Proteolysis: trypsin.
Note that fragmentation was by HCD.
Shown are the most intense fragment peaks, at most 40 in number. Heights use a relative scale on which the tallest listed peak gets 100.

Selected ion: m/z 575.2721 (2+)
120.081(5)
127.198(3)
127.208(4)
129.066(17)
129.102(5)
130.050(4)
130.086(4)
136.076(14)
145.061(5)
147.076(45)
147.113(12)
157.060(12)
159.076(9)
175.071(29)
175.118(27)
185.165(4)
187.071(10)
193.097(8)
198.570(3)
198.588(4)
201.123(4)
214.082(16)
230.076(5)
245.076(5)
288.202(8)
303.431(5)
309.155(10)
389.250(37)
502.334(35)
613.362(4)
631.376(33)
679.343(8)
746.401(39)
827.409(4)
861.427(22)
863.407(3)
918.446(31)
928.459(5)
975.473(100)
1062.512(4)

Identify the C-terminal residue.
R, that is, arginine.

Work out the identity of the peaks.
975.473 is y9+ | 147.076 is a2+ | 746.401 is y6+ | 389.250 is y3+ | 502.334 is y4+ | 631.376 is y5+ | 918.446 is y8+ | 175.071 is b2+ | 175.118 is y1+ | 861.427 is y7+ | 214.082 is b3-H2O+ | 157.060 is b2-H2O+ | 288.202 is y2+ | 245.076 is DE internal | 230.076 is GGD internal | 145.061 is SG internal | 1062.512 is y10+ | 613.362 is y5-H2O+

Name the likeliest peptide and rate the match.
SSGGDDEITLR - 99%

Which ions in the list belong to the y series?
y1, y2, y3, y4, y5, y6, y7, y8, y9 and y10.

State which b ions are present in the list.
b2.